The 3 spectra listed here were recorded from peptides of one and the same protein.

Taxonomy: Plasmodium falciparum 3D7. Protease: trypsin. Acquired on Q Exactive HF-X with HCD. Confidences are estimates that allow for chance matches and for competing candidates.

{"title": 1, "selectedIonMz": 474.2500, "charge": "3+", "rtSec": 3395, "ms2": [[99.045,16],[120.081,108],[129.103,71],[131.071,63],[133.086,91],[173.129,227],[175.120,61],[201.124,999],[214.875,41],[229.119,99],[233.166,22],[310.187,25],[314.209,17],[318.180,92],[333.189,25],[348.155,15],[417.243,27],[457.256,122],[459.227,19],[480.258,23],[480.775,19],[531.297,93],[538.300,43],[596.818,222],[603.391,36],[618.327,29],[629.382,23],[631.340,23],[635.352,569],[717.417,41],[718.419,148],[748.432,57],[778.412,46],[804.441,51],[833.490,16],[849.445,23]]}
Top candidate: DLMTRPNIFTGR
Posterior probability: 0.99
Annotation: 175.120 = y1 +R, 333.189 = y3 +TG, 480.258 = y4 +F, 804.441 = y7 +PNI, 480.775 = y8++ +R, 531.297 = y9++ +T, 596.818 = y10++ +M, 229.119 = b2 +DL, 201.124 = a2, 120.081 = F immonium

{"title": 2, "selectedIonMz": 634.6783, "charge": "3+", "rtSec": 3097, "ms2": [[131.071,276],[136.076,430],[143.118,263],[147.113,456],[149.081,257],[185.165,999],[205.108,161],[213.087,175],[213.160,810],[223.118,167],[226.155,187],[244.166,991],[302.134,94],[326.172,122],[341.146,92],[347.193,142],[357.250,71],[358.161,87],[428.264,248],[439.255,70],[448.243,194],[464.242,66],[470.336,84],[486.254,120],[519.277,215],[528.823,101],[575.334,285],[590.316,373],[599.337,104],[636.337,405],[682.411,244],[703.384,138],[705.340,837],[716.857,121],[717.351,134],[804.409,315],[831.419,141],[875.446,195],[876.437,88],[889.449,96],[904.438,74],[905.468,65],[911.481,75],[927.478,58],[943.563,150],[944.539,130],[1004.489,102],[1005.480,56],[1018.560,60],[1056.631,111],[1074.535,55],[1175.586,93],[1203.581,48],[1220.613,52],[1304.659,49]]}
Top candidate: KLEDLKTYNDPDLLPK
Posterior probability: 0.99
Annotation: 147.113 = y1 +K, 244.166 = y2 +P, 357.250 = y3 +L, 470.336 = y4 +L, 682.411 = y6 +PD, 911.481 = y8 +ND, 1074.535 = y9 +Y, 1175.586 = y10 +T, 486.254 = b4, 599.337 = b5 +L, 1220.613 = b10, 716.857 = b12++ +PD, 226.155 = y2-H2O, 1203.581 = b10-NH3, 326.172 = int. PDL, 358.161 = int. LED, 439.255 = int. PDLL, 136.076 = Y immonium

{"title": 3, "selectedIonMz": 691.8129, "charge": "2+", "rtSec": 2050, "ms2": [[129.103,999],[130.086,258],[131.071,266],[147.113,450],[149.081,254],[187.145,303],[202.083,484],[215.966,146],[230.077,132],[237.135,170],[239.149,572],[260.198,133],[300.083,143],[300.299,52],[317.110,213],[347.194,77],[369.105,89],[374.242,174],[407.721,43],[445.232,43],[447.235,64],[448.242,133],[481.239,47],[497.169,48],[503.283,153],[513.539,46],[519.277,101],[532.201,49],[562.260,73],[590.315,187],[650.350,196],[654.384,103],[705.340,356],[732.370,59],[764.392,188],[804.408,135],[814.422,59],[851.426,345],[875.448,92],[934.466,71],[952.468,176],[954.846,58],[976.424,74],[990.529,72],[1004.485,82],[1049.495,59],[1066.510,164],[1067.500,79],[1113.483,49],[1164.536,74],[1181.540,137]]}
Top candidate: SNDNTSNFENIK
Posterior probability: 0.99
Annotation: 147.113 = y1 +K, 260.198 = y2 +I, 374.242 = y3 +N, 503.283 = y4 +E, 650.350 = y5 +F, 764.392 = y6 +N, 851.426 = y7 +S, 952.468 = y8 +T, 1066.510 = y9 +N, 1181.540 = y10 +D, 202.083 = b2 +SN, 317.110 = b3 +D, 532.201 = b5 +NT, 129.103 = y1-H2O, 130.086 = y1-NH3, 934.466 = y8-H2O, 1049.495 = y9-NH3, 1164.536 = y10-NH3, 300.083 = b3-NH3, 230.077 = int. ND

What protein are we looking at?
FACT complex subunit (PF3D7_0517400, Q8I3T4).

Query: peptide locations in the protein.
SNDNTSNFENIK (105-116), KLEDLKTYNDPDLLPK (624-639), DLMTRPNIFTGR (776-787).

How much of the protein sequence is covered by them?
40 of 1141 amino acid residues (4%).